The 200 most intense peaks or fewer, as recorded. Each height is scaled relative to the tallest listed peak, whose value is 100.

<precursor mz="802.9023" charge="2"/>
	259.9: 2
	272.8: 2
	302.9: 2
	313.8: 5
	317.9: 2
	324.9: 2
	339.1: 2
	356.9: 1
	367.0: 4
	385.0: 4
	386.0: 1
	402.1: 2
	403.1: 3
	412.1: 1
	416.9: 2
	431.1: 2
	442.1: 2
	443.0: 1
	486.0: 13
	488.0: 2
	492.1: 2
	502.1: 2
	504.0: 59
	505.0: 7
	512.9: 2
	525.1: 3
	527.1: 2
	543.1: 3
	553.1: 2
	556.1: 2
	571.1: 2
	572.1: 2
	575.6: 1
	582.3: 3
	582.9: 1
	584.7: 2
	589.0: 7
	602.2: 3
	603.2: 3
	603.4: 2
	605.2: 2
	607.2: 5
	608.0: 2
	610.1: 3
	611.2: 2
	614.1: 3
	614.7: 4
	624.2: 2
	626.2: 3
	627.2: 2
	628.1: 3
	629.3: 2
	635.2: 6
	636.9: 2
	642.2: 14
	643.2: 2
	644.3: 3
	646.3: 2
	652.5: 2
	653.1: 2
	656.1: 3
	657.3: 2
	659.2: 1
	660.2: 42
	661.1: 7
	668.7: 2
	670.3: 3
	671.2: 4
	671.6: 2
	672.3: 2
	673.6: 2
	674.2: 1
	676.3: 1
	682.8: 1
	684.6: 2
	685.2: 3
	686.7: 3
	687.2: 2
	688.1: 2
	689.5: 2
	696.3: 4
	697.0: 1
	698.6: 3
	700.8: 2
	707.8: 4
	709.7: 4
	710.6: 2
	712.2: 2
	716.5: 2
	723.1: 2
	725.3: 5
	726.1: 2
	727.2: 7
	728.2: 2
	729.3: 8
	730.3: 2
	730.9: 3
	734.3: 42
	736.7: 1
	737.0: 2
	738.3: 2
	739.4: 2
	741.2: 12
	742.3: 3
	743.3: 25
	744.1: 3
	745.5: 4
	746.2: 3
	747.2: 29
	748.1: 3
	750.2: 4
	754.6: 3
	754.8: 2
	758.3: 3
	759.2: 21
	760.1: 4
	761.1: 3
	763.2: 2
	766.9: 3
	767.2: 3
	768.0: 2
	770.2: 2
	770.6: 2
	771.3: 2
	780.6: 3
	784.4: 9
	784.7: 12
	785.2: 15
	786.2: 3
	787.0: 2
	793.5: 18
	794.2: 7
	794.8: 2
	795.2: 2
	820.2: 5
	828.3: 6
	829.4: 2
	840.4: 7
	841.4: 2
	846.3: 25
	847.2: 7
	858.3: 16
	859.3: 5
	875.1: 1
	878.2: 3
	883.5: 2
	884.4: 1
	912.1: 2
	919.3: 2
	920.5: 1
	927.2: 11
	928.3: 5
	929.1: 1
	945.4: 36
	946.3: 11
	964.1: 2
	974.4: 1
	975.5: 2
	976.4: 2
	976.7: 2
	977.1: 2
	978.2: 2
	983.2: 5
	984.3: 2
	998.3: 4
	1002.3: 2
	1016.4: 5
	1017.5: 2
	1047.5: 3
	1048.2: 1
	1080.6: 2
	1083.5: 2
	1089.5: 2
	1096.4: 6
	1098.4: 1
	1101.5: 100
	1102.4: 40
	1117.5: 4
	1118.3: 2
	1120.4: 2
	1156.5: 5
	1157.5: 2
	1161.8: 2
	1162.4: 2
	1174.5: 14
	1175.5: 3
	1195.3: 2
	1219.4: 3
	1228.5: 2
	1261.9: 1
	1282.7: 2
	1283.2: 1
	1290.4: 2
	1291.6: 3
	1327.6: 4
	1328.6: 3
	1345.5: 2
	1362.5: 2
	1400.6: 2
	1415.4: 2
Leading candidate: DAMIGTAVVSRPESAT (almost certain)
PTMs: none
Elemental formula: C66H113N19O25S
Calculated monoisotopic mass: 1603.7876 Da
Precursor error: +1.5 ppm
Share of listed intensity explained: 58%
Bond coverage: 9 of 15
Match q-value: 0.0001
From protein: nitrile hydratase (nthA, A0A7Y2R654)
Precursor neutral mass: 1603.790 Da
Assignments:
ion	m/z
b11	1101.5
y5	504.0
y6 or b7	660.2
b15-H2O²⁺	734.3
b11 isotope	1102.4
y9	945.4
y7	747.2
y8	846.3
b15²⁺	743.3
b8	759.2
b9	858.3
y12	1174.5
b7-H2O or y6-H2O	642.2
y5-H2O	486.0
b8-H2O	741.2
b10-H2O or y9-H2O	927.2
y9 isotope	946.3
y7-H2O	729.3
y8 isotope	847.2
y5 isotope	505.0
b9-H2O	840.4
y8-H2O	828.3
y10	1016.4
b9 isotope	859.3
y12-H2O	1156.5
y11	1117.5
b13	1327.6
b8 isotope	760.1
y12 isotope	1175.5
b8-H2O isotope	742.3
a4	403.1
y7 isotope	748.1
b13 isotope	1328.6
b5	488.0
y10 isotope	1017.5
b9-H2O isotope	841.4
y11 isotope	1118.3
y14-H2O	1400.6
b4	431.1
b6-H2O	571.1
y8-H2O isotope	829.4
y7-H2O isotope	730.3

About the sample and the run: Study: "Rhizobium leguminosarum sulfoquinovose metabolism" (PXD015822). Origin (species): Rhizobium cf. leguminosarum. Whole-cell lysates in SDS buffer, acetone precipitation, urea/thiourea resuspension, TCEP reduction, chloroacetamide alkylation, overnight trypsin digestion, C18 StageTip cleanup; label-free DDA on LTQ Orbitrap Elite. The sample: material: whole cell lysate; treatment: sulfoquinovose. Digest: trypsin. Spectra from LTQ Orbitrap Elite, fragmentation method CID. Expect fragment mass errors of up to 0.5 m/z.